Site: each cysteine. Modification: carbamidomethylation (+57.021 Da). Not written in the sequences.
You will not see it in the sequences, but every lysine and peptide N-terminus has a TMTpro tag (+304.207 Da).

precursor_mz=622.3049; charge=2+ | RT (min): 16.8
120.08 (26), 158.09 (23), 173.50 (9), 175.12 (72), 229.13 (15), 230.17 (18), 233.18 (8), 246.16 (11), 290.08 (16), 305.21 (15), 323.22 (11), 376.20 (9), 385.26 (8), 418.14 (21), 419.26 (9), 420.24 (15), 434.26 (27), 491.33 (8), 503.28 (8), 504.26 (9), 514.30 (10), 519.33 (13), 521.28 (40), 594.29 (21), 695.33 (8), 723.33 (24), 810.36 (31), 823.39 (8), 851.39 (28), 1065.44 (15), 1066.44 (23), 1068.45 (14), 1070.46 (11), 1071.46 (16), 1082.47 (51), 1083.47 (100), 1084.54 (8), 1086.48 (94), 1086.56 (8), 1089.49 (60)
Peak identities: 175.12: y1; 246.16: y2; 521.28: y4; 810.36: y6; 434.26: b1; 594.29: b2; 723.33: b3; 851.39: b4; 158.09: y1-17; 229.13: y2-17; 376.20: y3-17; 503.28: y4-18; 504.26: y4-17; 695.33: a3; 823.39: a4; 418.14: CEQ internal; 120.08: Imm-F; 305.21: cleaved tag
Best hit: ECEQFAR - 0.99
Modified residues: only the fixed ones
Formula: C46[13C]7H83N13[15N]2O17S
Calculated mass: 1242.5988 Da
Error: -2.8 ppm
Share of listed intensity explained: 43%
Source protein: Exocyst complex component (Exoc6b, A0ABK0M2U2)
Position in protein: 704-710
Protein's organism: Rattus norvegicus
Neutral mass: 1242.595 Da

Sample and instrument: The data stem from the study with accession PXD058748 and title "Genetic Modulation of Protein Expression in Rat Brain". The sample originates from Rattus norvegicus. The proteins had been digested by trypsin. The mass spectrometer used was Orbitrap Fusion, with HCD as the fragmentation method.